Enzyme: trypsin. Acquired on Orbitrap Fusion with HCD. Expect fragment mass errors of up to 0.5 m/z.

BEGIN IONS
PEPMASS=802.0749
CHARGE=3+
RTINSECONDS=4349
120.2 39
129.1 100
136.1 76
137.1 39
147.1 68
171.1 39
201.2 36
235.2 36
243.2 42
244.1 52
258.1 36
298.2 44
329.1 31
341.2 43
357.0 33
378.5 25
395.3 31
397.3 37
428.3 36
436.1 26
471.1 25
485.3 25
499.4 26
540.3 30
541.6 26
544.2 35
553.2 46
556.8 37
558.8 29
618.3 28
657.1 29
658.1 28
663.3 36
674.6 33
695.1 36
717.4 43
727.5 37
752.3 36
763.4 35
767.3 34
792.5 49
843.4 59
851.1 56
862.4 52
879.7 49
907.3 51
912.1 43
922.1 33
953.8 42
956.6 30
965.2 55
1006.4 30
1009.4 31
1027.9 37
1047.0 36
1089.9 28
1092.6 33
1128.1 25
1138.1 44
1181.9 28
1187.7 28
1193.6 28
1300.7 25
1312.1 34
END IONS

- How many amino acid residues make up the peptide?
  21 residues in total.

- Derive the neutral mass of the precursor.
  Applying (m/z − 1.00728) × 3 yields 2403.203 Da.

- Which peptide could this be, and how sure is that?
  EAGVDCLTLGQYM(+15.99)QPTKRHLK (confidence 99%)

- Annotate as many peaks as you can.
  147.1 y1; 397.3 y3; 553.2 y4; 879.7 y7; 752.3 y12^2; 1138.1 y20^2; 201.2 b2; 258.1 b3; 544.2 b11^2; 763.4 b14^2; 862.4 b16^2; 129.1 y1-18; 1300.7 y10-17; 471.1 b10-18^2; 136.1 immonium Y

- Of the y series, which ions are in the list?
  y1, y3, y4, y7, y12 and y20.

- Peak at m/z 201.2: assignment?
  The annotation at m/z 201.2 is b2, which stands for the first 2 residues (EA), charge 1+.

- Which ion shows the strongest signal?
  That's y1-18 at m/z 129.1, in other words the last residue (K), charge 1+ after loss of water.